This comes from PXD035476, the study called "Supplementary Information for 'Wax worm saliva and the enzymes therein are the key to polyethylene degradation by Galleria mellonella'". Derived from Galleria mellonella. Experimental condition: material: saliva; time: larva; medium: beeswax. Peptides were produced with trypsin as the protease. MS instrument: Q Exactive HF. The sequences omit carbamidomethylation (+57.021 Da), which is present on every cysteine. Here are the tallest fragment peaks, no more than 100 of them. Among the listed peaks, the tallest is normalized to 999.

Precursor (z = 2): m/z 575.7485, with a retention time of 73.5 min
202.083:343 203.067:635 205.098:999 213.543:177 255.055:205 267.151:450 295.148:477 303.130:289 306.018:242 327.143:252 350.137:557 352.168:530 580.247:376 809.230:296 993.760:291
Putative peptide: SDFFTSNFW - 0.99
Formula: C56H67N11O16 | Mass error: +5.0 ppm | Share of listed intensity explained: 61% | Bonds covered: 4 of 8 | Organism: Galleria mellonella | Precursor neutral mass: 1149.482 Da
Peaks accounted for: 205.10 y1; 352.17 y2; 203.07 b2; 350.14 b3; 580.25 b5-H2O; 202.08 int SN; 303.13 int TSN